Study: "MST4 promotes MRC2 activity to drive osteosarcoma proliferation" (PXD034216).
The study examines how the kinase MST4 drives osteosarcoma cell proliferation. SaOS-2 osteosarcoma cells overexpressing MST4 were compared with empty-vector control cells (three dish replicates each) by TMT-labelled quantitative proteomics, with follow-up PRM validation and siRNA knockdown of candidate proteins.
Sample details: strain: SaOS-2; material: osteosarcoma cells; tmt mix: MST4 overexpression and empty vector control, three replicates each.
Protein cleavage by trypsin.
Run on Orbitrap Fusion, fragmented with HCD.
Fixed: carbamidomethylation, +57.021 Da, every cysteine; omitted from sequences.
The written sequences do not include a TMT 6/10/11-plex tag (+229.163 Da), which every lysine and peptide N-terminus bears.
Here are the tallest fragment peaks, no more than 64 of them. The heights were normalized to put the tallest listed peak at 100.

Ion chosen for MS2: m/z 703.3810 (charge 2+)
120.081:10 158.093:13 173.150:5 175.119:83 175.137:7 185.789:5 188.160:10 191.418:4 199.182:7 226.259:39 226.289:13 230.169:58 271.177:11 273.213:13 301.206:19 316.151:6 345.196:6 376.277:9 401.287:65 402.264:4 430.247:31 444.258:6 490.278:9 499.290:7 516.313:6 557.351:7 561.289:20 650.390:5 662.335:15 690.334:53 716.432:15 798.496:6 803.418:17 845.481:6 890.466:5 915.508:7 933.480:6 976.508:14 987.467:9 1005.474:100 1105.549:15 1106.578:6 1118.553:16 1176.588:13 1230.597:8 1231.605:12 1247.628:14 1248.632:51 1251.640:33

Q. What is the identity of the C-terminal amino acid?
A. Residue: arginine (R).

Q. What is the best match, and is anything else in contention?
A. AEMELSDLIR
Match probability: 0.99

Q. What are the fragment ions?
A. {"y1-NH3": 158.093, "y1": 175.119, "cleaved tag": 230.169, "y2-NH3": 271.177, "a1": 273.213, "b1": 301.206, "internal-LSD": 316.151, "y3": 401.287, "b2": 430.247, "y4-NH3": 499.290, "y4": 516.313, "b3": 561.289, "a4": 662.335, "b4": 690.334, "y6": 716.432, "b5": 803.418, "y7": 845.481, "b6": 890.466, "y8": 976.508, "b7-H2O": 987.467, "b7": 1005.474, "y9": 1105.549, "b8": 1118.553}

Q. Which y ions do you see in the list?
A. y1, y3, y4, y6, y7, y8 and y9.

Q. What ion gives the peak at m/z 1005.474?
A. The peak at m/z 1005.474 is assigned to b7, which represents the first 7 residues (AEMELSD), charge 1+.

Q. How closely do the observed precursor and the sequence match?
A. The mass error is -0.8 ppm, as the calculated m/z is 703.3816.

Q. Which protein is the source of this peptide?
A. Polycystin-2 (PKD2, Q13563), residues 696 to 705.